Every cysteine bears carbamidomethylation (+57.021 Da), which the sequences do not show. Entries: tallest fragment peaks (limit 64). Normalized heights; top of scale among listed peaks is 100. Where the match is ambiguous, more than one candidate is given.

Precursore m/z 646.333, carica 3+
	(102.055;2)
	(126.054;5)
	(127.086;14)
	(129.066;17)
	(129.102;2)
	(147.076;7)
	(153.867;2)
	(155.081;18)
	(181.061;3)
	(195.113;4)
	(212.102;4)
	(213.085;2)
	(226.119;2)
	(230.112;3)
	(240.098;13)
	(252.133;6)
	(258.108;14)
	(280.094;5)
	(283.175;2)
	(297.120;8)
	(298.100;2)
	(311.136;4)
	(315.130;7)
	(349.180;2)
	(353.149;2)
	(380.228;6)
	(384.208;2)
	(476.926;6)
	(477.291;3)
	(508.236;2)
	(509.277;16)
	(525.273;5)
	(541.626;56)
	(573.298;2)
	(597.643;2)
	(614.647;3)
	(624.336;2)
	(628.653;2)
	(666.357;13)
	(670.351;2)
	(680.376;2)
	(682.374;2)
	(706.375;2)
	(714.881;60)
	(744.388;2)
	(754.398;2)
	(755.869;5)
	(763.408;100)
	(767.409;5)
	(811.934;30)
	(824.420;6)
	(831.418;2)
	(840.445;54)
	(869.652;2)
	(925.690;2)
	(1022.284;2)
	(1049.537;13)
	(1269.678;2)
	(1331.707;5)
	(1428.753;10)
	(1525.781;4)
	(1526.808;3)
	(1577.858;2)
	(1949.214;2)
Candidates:
#1 [+42.0106]-SQGPPPPGKPQGPPPQGGSK, secure
Formula: C85H133N25O27
Monoisotopic mass: 1935.9803 Da
Explained intensity: 80%
Bond coverage: 10 of 19
Neutral mass: 1935.977 Da
What each peak is: a1+ (102.055); int(GP-CO) (127.086); y1-H2O+ (129.102); int(GP) (155.081); int(PP) (195.113); int(PQ) (226.119); a2+ (230.112); b2-H2O+ (240.098); int(GPP) (252.133); b2+ (258.108); int(PGK) (283.175); b3-H2O+ (297.120); b3-NH3+ (298.100); b3+ (315.130); int(PPGK) (380.228); y8++ (384.208); y11++ (525.273); y17+++ (541.626); y6+ (573.298); y14++ (666.357); y7+ (670.351); y15-NH3++ (706.375); y15++ (714.881); y16-H2O++ (754.398); y16++ (763.408); y8+ (767.409); y17++ (811.934); y9+ (824.420); y18++ (840.445); y11+ (1049.537); y14+ (1331.707); y15+ (1428.753)

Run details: Sample origin: Homo sapiens. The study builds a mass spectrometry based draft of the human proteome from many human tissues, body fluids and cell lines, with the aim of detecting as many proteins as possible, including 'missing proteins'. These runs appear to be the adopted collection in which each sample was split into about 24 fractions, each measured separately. Fragmentation = HCD.